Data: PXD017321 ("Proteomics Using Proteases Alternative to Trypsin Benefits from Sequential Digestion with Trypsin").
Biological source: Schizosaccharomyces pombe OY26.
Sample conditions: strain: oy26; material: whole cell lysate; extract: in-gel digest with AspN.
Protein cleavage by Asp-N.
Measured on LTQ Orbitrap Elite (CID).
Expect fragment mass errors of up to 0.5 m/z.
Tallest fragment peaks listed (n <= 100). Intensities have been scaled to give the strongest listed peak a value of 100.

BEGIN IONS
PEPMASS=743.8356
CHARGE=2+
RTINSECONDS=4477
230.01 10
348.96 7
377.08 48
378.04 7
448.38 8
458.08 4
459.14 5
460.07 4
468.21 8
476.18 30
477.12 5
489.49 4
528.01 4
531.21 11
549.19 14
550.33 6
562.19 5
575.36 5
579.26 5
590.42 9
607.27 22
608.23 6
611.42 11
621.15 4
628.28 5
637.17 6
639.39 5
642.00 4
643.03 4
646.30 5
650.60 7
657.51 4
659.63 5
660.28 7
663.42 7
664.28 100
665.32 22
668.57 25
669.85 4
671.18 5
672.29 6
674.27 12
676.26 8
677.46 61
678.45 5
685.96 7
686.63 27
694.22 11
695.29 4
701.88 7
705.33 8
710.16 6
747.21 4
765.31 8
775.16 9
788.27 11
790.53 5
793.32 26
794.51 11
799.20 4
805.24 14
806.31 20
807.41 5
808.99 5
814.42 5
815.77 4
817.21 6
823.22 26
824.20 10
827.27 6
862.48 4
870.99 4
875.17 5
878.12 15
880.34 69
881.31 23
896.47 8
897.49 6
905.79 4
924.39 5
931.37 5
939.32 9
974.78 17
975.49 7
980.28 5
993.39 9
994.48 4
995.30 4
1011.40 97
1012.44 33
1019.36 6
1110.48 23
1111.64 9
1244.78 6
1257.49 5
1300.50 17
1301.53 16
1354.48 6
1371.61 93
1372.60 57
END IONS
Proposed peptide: DNFVMSEPVHGSAP - 0.95
PTMs: none
Molecular formula: C64H95N17O22S
Precursor mass error: +0.6 ppm
Share of listed intensity explained: 70%
Bonds covered: 9 of 13
Protein match: Homoisocitrate dehydrogenase (lys12, O14104)
Location: 279-292
Order not shown by the fragments: P8-V9, H10-S12, A13-P14
Annotated peaks:
| m/z | ion |
|---|---|
| 468.21 | y5 |
| 664.28 | y7 |
| 793.32 | y8 |
| 880.34 | y9 |
| 1011.40 | y10 |
| 1110.48 | y11 |
| 1257.49 | y12 |
| 1371.61 | y13 |
| 230.01 | b2 |
| 377.08 | b3 |
| 476.18 | b4 |
| 607.27 | b5 |
| 694.22 | b6 |
| 823.22 | b7 |
| 1019.36 | b9 |
| 1300.50 | b12 |
| 549.19 | y6-H2O |
| 646.30 | y7-H2O |
| 993.39 | y10-H2O |
| 458.08 | b4-H2O |
| 459.14 | b4-NH3 |
| 676.26 | b6-H2O |
| 805.24 | b7-H2O |
| 806.31 | b7-NH3 |
| 579.26 | a5 |
| 677.46 | y13-H2O++ or b13-H2O++ |
| 378.04 | b3 M+1 |
| 477.12 | b4 M+1 |
| 550.33 | y6-H2O M+1 |
| 608.23 | b5 M+1 |
| 665.32 | y7 M+1 |
| 695.29 | b6 M+1 |
| 794.51 | y8 M+1 |
| 807.41 | b7-NH3 M+1 |
| 824.20 | b7 M+1 |
| 881.31 | y9 M+1 |
| 994.48 | y10-H2O M+1 |
| 1012.44 | y10 M+1 |
| 1111.64 | y11 M+1 |
| 1301.53 | b12 M+1 |
| 1372.60 | y13 M+1 |